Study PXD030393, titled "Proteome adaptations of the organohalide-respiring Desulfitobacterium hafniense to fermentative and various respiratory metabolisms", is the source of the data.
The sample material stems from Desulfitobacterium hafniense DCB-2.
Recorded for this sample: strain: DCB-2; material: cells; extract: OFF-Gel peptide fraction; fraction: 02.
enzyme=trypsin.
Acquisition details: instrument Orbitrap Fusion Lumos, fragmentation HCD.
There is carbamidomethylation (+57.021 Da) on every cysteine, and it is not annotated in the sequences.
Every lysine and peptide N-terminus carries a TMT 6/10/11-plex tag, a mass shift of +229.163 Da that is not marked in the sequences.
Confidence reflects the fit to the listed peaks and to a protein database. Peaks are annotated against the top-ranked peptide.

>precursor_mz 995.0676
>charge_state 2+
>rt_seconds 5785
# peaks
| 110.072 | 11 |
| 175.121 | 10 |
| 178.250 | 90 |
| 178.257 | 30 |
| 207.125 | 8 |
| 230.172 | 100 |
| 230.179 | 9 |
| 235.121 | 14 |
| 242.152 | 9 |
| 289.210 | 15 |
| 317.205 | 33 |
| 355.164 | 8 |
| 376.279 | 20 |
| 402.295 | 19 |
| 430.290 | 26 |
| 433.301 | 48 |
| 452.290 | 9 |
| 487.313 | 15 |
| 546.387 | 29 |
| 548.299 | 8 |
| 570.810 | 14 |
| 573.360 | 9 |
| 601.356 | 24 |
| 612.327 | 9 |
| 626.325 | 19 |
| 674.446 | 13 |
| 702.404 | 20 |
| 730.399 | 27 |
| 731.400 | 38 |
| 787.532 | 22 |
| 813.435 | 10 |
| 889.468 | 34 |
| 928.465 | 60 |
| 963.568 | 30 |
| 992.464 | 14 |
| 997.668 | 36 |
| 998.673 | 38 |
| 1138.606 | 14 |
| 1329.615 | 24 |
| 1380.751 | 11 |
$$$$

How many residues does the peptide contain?
It has 14 residues.

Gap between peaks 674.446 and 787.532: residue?
Subtraction gives 113.086, which matches the residue mass of leucine or isoleucine (L/I) (113.084).

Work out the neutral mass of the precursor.
The m/z less the proton mass (1.00728), all multiplied by 2, is 1988.121 Da.

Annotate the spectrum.
230.172: intact tag, 289.210: a1, 317.205: b1, 376.279: y1, 402.295: a2, 430.290: b2, 433.301: y2, 452.290: internal PILQ, 487.313: b3, 546.387: y3, 573.360: a4, 601.356: b4, 674.446: y4, 702.404: a5, 730.399: b5, 787.532: y5, 813.435: b6-CH4SO, 928.465: b7-CH4SO, 992.464: b7, 997.668: y7, 998.673: y7 iso1, 1138.606: b9-CH4SO

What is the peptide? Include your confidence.
* SLGNEM(ox)DPILQIGK | 99%

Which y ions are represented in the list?
y1, y2, y3, y4, y5 and y7.

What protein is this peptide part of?
CRM domain-containing protein (Dhaf_4333, B8FUR8), residues 12 to 25.

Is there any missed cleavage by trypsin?
None were missed.

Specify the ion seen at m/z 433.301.
The ion observed at m/z 433.301 is y2. It represents the last 2 residues (GK), charge 1+.